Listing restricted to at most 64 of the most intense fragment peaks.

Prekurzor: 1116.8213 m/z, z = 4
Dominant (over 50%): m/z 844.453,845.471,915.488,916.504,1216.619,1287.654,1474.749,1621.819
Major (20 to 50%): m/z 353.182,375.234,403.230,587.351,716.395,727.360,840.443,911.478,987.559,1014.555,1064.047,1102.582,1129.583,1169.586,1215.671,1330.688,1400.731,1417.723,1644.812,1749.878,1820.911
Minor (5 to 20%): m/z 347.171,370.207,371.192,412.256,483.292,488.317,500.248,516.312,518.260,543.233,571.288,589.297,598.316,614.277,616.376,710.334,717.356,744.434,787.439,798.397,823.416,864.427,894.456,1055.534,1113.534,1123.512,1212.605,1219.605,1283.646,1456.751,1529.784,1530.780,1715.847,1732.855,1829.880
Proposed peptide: LQRFLADFRDLTSWVTEMKALINADELASDVAGAEALLDR
Conf.: highly likely
Alternatives: none found
Precursor mass error: -5.2 ppm
Explained intensity: 45%
Protein: Spectrin alpha chain, non-erythrocytic 1 (SPTAN1, Q13813)
Precursor neutral mass: 4463.256 Da
Order not shown by the fragments: L1-D7, F8-W14, V15-K19, A20-I22, A32-G33, L38-R40
Peak labels:
* 403.23 = y3
* 516.31 = y4
* 587.35 = y5
* 716.40 = y6
* 787.44 = y7
* 915.49 = y9
* 1014.56 = y10
* 1129.58 = y11
* 1216.62 = y12
* 1287.65 = y13
* 1400.73 = y14
* 1529.78 = y15
* 1644.81 = y16
* 1715.85 = y17
* 1829.88 = y18
* 1064.05 = y21^2+
* 844.45 = b7
* 1749.88 = b14
* 1169.59 = b19^2+
* 1055.53 = y21-NH3^2+
* 1732.86 = b14-NH3
* 412.26 = int ALIN
* 1530.78 = y15 13C

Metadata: Taxon: Homo sapiens. Sample conditions: strain: LoVo. For digestion, trypsin was used. Fragmentation was done with HCD.